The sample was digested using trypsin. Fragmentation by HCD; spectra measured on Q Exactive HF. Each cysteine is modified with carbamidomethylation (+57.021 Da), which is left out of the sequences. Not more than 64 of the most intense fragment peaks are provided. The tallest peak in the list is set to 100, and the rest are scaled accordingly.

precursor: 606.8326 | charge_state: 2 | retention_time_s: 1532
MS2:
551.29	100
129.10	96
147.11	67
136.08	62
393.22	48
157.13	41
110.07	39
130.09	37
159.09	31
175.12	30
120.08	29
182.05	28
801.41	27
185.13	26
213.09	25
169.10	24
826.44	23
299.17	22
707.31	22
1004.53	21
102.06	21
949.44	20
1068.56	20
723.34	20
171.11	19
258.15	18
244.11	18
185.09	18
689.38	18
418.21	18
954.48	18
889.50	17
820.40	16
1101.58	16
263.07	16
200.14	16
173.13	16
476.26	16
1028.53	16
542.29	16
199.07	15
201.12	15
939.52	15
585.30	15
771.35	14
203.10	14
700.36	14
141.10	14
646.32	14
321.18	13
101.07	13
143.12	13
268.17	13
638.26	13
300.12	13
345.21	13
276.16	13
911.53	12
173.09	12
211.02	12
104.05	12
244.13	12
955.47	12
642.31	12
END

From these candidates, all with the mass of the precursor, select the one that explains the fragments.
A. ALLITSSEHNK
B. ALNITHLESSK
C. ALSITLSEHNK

Selected: B, ALNITHLESSK. b and y ions that find a matching peak: 3 for A, 7 for B and 3 for C.

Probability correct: 98%
Annotation:
| m/z | ion |
|---|---|
| 147.11 | y1 |
| 321.18 | y3 |
| 700.36 | y6 |
| 801.41 | y7 |
| 1028.53 | y9 |
| 185.13 | b2 |
| 299.17 | b3 |
| 129.10 | y1-H2O |
| 130.09 | y1-NH3 |
| 157.13 | a2 |
| 102.06 | imm(E) |
| 110.07 | imm(H) |